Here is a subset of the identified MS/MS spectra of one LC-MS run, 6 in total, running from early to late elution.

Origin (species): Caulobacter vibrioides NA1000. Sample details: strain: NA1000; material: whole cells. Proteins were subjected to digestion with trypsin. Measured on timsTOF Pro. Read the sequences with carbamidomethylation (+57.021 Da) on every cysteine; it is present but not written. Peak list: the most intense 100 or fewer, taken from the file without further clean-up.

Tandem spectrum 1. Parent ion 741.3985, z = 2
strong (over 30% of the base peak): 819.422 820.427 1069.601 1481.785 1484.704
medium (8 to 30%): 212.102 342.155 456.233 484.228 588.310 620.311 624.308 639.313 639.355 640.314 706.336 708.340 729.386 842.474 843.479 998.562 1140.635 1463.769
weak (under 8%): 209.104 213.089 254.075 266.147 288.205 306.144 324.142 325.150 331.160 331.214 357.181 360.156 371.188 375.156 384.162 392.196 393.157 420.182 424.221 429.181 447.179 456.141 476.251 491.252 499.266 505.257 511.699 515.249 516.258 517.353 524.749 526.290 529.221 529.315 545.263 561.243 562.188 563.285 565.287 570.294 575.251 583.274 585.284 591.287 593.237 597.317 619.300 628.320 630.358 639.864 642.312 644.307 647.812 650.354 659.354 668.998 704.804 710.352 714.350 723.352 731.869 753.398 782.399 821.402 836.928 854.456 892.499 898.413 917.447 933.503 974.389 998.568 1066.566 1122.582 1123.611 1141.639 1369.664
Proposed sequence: FGHAAGVIALEGPSR (almost certain, 99%)
Share of listed intensity explained: 36%
Order not fixed by the main ion series: F1-G2, G6-V7, A9-L10, G12-R15
Matched peaks: [(1481.785, "prec"), (1069.601, "y11"), (842.474, "y8"), (843.479, "y8 M+1"), (639.355, "y13(2+)"), (1140.635, "y12"), (729.386, "y7"), (484.228, "b5"), (342.155, "b3"), (998.562, "y10"), (456.233, "a5"), (545.263, "y5"), (526.290, "y11-H2O(2+)"), (1066.566, "b11"), (753.398, "b8"), (659.354, "y14-NH3(2+)"), (1123.611, "y12-NH3"), (1141.639, "y12 M+1"), (324.142, "b3-H2O")]

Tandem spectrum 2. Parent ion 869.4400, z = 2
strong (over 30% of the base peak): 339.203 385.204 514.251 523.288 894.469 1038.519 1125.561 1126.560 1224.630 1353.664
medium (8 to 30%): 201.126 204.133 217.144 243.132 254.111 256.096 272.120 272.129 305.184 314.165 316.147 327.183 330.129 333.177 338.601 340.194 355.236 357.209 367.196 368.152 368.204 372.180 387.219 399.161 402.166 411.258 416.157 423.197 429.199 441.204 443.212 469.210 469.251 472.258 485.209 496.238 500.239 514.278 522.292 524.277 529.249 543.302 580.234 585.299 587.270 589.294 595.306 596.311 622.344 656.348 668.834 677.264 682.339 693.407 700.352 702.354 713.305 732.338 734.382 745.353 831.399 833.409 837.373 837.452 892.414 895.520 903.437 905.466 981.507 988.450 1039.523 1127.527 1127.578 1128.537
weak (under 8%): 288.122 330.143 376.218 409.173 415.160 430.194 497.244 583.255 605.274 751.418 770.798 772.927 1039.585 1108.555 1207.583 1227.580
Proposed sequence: EAAIEVSGSGSGAVFATGK (almost certain, 99%)
Share of listed intensity explained: 49%
Order not fixed by the main ion series: E1-A3, G12-A13, G18-K19
Matched peaks: [(514.251, "b5"), (1224.630, "y14"), (523.288, "y5"), (1126.560, "y13 M+1"), (894.469, "y10"), (1125.561, "y13"), (385.204, "b4"), (1038.519, "y12"), (1353.664, "y15"), (981.507, "y11"), (367.196, "b4-H2O"), (700.352, "b7"), (272.120, "b3"), (243.132, "internal IE"), (305.184, "y3"), (204.133, "y2"), (668.834, "y15-NH3(2+)"), (254.111, "b3-H2O"), (1039.523, "y12 M+1"), (595.306, "b6-H2O"), (837.452, "y9"), (682.339, "b7-H2O"), (988.450, "b11"), (496.238, "b5-H2O"), (622.344, "y6"), (376.218, "y4"), (1207.583, "y14-NH3")]

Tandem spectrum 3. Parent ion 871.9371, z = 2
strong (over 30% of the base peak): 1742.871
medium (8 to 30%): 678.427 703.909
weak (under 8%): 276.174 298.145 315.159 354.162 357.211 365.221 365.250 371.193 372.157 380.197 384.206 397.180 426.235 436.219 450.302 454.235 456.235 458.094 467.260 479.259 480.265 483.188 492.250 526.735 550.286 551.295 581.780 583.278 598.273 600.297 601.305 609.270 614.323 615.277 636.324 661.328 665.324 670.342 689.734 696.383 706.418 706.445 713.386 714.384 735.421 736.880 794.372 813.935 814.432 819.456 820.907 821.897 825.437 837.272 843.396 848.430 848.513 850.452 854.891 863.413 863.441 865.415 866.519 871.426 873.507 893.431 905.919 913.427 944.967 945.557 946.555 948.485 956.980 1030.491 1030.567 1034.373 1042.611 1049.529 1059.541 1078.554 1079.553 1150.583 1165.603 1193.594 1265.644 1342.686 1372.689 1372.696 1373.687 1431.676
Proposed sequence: DGVVTQLHVEDAGQFK (highly likely, 90%)
Share of listed intensity explained: 51%
Order not fixed by the main ion series: D1-V4, Q14-K16
Matched peaks: [(1742.871, "prec"), (1372.696, "y12"), (794.372, "y7"), (1030.491, "y9"), (371.193, "b4"), (1193.594, "b11"), (479.259, "y4"), (276.174, "y2-H2O"), (863.413, "prec-NH3(2+)"), (454.235, "b5-H2O"), (661.328, "b13(2+)"), (636.324, "y11(2+)"), (1431.676, "b14-H2O"), (665.324, "y6"), (480.265, "y4 M+1"), (583.278, "b6-NH3"), (600.297, "b6"), (1078.554, "b10"), (1079.553, "b10 M+1"), (850.452, "b8"), (893.431, "y8"), (713.386, "b7")]

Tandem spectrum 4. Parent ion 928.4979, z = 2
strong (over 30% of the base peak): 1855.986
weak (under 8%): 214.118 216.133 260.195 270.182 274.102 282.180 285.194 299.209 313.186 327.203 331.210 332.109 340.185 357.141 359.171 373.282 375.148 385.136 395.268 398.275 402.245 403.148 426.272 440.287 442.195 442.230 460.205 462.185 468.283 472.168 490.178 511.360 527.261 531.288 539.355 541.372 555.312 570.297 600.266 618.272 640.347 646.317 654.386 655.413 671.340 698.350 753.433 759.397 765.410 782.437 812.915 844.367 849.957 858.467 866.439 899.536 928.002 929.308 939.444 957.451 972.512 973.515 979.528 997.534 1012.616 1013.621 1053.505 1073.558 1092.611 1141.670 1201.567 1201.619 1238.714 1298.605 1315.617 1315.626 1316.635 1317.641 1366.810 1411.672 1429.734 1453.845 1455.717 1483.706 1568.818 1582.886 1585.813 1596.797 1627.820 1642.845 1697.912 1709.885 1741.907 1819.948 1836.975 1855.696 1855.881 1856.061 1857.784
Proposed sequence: SADESKPELPFNPALLK (highly likely, 90%)
Share of listed intensity explained: 78%
Order not fixed by the main ion series: S1-A2, P10-F11, P13-A14
Matched peaks: [(1855.986, "prec"), (1238.714, "y11"), (490.178, "b5"), (899.536, "y8"), (618.272, "b6"), (957.451, "b9"), (541.372, "y5"), (1453.845, "y13"), (1582.886, "y14"), (1596.797, "b15"), (403.148, "b4"), (472.168, "b5-H2O"), (1366.810, "y12"), (1483.706, "b14"), (844.367, "b8"), (1315.617, "b12"), (1697.912, "y15"), (373.282, "y3"), (600.266, "b6-H2O"), (274.102, "b3"), (462.185, "a5"), (1709.885, "b16"), (1201.567, "b11"), (385.136, "b4-H2O"), (1455.717, "a14"), (1013.621, "y9 M+1"), (260.195, "y2"), (375.148, "a4"), (939.444, "b9-H2O"), (655.413, "y6"), (1012.616, "y9"), (1141.670, "y10")]
Probably mixed in: IVGGVLDQTNVLDEAGVR [z=2] - b3 270.182, b4 327.203, y3 331.210, y4 402.245, b5 426.272, y5 531.288, b6 539.355, y6 646.317, b7 654.386, y7 759.397, b8 782.437, y8 858.467, y9 972.512, b10 997.534, y10 1073.558, y11 1201.619, y13 1429.734, y15 1585.813, y16 1642.845, y17 1741.907

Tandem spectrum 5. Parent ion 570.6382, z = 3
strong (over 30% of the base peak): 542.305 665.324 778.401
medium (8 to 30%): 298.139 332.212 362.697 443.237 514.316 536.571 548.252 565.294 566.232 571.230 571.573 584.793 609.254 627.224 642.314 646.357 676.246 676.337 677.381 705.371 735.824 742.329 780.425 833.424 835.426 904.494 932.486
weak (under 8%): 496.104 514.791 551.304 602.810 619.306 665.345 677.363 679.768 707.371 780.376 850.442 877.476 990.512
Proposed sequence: RNTAVYQVLDFLDR (highly likely, 90%)
Share of listed intensity explained: 46%
Order not fixed by the main ion series: R1-A4, D10-R14
Matched peaks: [(542.305, "b5"), (778.401, "y6"), (665.324, "y5"), (833.424, "b7"), (705.371, "b6"), (932.486, "b8"), (584.793, "y9(2+)"), (443.237, "b4"), (904.494, "a8"), (877.476, "y7")]

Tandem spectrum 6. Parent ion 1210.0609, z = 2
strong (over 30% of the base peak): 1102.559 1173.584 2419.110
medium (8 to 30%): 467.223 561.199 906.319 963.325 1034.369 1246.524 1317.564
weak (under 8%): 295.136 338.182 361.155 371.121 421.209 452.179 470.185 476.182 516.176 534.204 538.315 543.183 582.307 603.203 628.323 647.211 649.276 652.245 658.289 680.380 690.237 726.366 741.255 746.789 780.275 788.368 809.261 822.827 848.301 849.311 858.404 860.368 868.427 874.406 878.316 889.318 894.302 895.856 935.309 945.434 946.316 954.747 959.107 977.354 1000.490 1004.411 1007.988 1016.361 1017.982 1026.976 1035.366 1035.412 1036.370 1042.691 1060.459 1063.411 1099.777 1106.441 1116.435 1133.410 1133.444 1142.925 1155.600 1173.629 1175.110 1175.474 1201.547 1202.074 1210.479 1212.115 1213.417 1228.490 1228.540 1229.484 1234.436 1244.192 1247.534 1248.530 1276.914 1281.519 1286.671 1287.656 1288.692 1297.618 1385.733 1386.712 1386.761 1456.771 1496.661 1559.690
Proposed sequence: ADDCVTDEGAVIAPYYVLEYR (almost certain, 99%)
Share of listed intensity explained: 62%
Order not fixed by the main ion series: A1-V5, T6-E8, P14-L18, Y20-R21
Matched peaks: [(2419.110, "prec"), (1102.559, "y8"), (1173.584, "y9"), (1034.369, "b10"), (467.223, "y3"), (906.319, "b8"), (561.199, "b5"), (1317.564, "b13"), (963.325, "b9"), (1246.524, "b12"), (1248.530, "b12 M+2"), (1155.600, "y9-H2O"), (338.182, "y2"), (1247.534, "b12 M+1"), (1201.547, "prec-NH3(2+)"), (361.155, "internal CVT"), (476.182, "internal DCVT"), (878.316, "a8"), (1559.690, "b15-H2O"), (1133.444, "b11"), (1456.771, "y12"), (1016.361, "b10-H2O"), (543.183, "b5-H2O"), (1228.490, "b12-H2O"), (1286.671, "y10"), (1035.366, "b10 M+1"), (1385.733, "y11"), (1036.370, "b10 M+2")]